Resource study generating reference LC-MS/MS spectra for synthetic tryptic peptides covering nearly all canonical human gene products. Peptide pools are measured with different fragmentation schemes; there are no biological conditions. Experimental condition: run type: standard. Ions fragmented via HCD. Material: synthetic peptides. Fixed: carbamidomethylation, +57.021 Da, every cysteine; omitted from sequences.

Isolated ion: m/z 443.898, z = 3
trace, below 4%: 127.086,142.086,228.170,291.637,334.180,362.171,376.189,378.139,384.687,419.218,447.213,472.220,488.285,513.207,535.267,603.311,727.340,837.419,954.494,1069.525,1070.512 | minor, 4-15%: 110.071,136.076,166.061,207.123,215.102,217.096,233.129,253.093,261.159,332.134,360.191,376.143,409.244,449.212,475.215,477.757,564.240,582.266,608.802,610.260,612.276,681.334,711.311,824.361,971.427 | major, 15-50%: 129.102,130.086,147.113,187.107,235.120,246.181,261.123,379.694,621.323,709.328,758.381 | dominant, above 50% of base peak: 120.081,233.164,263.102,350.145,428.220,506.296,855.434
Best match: LFDVPHDPYVK
Confidence: 0.99
Alternative assignments: none
Share of listed intensity explained: 91% | Backbone bonds with an ion: 10 of 10 | Precursor neutral mass: 1328.672 Da | Stretches of unproven order: none
Labelled peaks:
ion	m/z
y4	506.296
y7++	428.220
F immonium	120.081
int(PHD)	350.145
y7	855.434
int(FD)	263.102
a2	233.164
int(DV-CO)	187.107
int(PH)	235.120
y6++	379.694
y1	147.113
y5	621.323
y2	246.181
y6	758.381
int(PHDPYV)	709.328
int(PY)	261.123
y1-NH3	130.086
y1-H2O	129.102
int(PHDPY)	610.260
int(HD)	253.093
int(PYV)	360.191
int(DVPH)	449.212
y8++	477.757
b2	261.159
int(PH-CO)	207.123
Y immonium	136.076
y3	409.244
H immonium	110.071
int(PY-CO)	233.129
int(DPYV)	475.215
int(DV)	215.102
y10++	608.802
y7-H2O++	419.218
int(FDV)	362.171
y2-H2O	228.170
y9++	535.267
int(HDPY)	513.207
y7-H2O	837.419
y8	954.494
y9	1069.525
y4-H2O	488.285
y5-H2O	603.311
b3	376.189